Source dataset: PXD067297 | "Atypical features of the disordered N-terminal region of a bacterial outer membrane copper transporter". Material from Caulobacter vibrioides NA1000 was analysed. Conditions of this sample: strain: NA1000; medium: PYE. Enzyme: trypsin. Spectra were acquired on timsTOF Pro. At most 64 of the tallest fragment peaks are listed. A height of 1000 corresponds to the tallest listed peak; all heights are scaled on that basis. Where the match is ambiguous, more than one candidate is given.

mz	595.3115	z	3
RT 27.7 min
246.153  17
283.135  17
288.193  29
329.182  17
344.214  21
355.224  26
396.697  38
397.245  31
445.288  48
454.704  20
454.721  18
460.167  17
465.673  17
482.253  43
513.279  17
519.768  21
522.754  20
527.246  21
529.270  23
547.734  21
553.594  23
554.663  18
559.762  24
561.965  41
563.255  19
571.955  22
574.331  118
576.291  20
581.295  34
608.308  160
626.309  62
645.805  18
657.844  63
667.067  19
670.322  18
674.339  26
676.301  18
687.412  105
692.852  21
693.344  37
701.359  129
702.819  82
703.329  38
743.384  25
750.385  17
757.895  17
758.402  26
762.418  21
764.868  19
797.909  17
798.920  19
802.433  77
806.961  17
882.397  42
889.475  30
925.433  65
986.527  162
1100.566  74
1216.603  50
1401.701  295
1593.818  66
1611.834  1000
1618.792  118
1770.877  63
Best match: TAPISVDNPSDLEAARK
Estimated confidence: almost certain, 99%
Could also be: n/a
Theoretical neutral mass: 1782.9112 Da | Precursor error: +0.8 ppm | Explained intensity: 64% | Bond coverage: 12 of 16 | Source protein: 3-deoxy-manno-octulosonate cytidylyltransferase (CCNA_03029, A0A0H3CB80) | Species: Caulobacter vibrioides | Measured neutral mass: 1782.913 Da | Residues whose order the peaks leave open: T1-A2, A14-K17
Fragment annotation: 1611.834 y15 | 1401.701 y13 | 986.527 y9 | 608.308 y11^2 | 701.359 y13^2 | 574.331 y5 | 687.412 y6 | 802.433 y7 | 1100.566 y10 | 1593.818 y15-H2O | 657.844 y12^2 | 445.288 y4 | 397.245 int(PISV) | 889.475 y8 | 758.402 y14^2 M+1 | 344.214 y6^2 | 692.852 y13-NH3^2 | 757.895 y14^2 | 797.909 y15-NH3^2